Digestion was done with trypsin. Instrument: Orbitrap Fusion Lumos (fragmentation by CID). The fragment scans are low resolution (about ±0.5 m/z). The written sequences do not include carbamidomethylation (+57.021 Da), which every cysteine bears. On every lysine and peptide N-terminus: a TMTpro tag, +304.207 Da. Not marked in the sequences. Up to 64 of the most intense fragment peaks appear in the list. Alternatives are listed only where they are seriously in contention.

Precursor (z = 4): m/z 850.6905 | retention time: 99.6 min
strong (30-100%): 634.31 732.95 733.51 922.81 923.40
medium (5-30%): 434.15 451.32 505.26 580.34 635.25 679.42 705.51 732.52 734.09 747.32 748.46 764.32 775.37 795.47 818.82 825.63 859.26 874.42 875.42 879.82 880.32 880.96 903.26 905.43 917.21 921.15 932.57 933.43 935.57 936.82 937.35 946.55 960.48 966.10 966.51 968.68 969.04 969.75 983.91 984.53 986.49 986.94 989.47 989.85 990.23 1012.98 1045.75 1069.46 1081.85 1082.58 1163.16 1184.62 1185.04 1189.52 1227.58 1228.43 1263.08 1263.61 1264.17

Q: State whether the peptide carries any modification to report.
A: None.

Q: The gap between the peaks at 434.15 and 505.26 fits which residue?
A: Gap of 71.11 observed, consistent with residue mass 71.04 for alanine (A).

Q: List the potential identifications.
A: SSILLDVKPWDDETDMAQLEACVR
Estimated confidence: 99%

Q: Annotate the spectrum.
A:
- y(3)+, 434.15
- y(4)+, 505.26
- y(5)+, 634.31
- y(6)+, 747.32
- y(7)+, 875.42
- y(8)+, 946.55
- y(17)++, 1185.04
- b(4)+, 705.51
- b(6)+, 933.43
- b(8)++, 732.95
- b(10)++, 874.42
- b(12)++, 989.85
- b(16)++, 1227.58
- b(17)++, 1263.61
- a(2)+, 451.32
- y(5)+ 13C, 635.25
- y(6)+ 13C, 748.46